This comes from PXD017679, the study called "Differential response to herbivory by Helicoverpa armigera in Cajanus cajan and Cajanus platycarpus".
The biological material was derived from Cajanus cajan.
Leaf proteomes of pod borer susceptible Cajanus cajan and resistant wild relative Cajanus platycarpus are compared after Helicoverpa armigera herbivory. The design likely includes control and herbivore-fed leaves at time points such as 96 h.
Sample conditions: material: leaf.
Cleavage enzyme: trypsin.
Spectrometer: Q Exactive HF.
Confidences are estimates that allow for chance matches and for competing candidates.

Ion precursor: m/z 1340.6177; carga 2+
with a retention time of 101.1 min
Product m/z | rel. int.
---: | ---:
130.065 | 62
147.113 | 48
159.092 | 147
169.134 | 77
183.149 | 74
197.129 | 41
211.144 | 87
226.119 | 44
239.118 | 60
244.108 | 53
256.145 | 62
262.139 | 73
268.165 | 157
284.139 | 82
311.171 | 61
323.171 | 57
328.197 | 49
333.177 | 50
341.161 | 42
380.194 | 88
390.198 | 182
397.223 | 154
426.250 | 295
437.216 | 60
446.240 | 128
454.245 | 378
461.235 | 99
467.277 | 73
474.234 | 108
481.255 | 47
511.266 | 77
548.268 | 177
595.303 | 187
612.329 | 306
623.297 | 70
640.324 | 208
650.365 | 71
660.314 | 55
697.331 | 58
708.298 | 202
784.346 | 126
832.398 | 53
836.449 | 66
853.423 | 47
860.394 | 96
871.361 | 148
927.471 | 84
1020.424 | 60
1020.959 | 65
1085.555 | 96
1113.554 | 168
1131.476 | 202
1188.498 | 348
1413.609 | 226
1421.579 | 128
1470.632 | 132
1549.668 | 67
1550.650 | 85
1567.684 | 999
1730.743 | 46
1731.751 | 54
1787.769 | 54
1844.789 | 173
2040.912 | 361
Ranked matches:
* WPLGWPVGGYPGPQGPYYC[Carbamidomethyl]SAGADK	99%
Modified residues: carbamidomethylation on C19
Formula: C126H170N30O34S
Monoisotopic mass: 2679.2216 Da
Error: -0.3 ppm
Share of listed intensity explained: 83%
Backbone bonds with an ion: 20 of 24
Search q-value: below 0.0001
Organism: Cajanus cajan
Explained peaks:
147.113 y(1)+
159.092 imm W
169.134 internal PV-CO
183.149 internal PL-CO
197.129 internal PV
211.144 internal PL
226.119 internal PQ
244.108 internal GW
256.145 a(2)+
262.139 y(2)+
268.165 internal PLG
284.139 b(2)+
311.171 internal PVGG
333.177 y(3)+
341.161 internal GWP
380.194 internal PGPQ
390.198 y(4)+
397.223 b(3)+
426.250 a(4)+
437.216 internal PGPQG
454.245 b(4)+
461.235 y(5)+
474.234 internal PVGGY
548.268 y(6)+
612.329 a(5)+
640.324 b(5)+
650.365 internal PLGWPV
708.298 y(7)+
784.346 y(15)++
836.449 b(7)+
871.361 y(8)+
1020.959 y(20)++
1085.555 a(10)+
1113.554 b(10)+
1131.476 y(10)+
1188.498 y(11)+
1413.609 y(13)+
1470.632 y(14)+
1549.668 y(15)-H2O+
1550.650 y(15)-NH3+
1567.684 y(15)+
1730.743 y(16)+
1731.751 y(16)+ 13C
1787.769 y(17)+
1844.789 y(18)+
2040.912 y(20)+